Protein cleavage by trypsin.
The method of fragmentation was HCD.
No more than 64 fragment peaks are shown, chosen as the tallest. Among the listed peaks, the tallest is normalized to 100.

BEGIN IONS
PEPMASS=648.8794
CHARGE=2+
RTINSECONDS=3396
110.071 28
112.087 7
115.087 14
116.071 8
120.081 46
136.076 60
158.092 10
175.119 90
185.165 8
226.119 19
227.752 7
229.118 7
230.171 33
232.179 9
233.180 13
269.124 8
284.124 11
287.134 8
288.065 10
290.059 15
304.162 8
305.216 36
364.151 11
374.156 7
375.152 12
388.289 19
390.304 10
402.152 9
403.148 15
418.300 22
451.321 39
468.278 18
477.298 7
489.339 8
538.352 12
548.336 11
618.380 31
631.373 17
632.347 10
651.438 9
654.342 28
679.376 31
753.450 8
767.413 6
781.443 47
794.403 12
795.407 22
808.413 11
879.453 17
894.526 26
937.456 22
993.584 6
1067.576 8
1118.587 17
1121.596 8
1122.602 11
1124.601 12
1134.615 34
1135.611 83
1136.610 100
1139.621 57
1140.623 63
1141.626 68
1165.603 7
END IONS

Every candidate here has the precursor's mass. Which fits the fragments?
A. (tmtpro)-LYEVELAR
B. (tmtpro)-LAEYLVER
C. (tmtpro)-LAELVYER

(tmtpro)-LAEYLVER (B). In terms of matched b and y ions, the counts are 3 for A, 11 for B and 9 for C.

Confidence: very high, 98%
Assigned peaks: {"175.119": "y1+", "136.076": "Y immonium", "781.443": "b4+", "305.216": "whole tag", "618.380": "b3+", "679.376": "y5+", "894.526": "b5+", "418.300": "b1+", "879.453": "y7+", "808.413": "y6+", "364.151": "AEY internal", "390.304": "a1+", "158.092": "y1-NH3+", "287.134": "y2-NH3+", "753.450": "a4+", "304.162": "y2+", "489.339": "b2+", "112.087": "R-NH3 immonium", "993.584": "b6+"}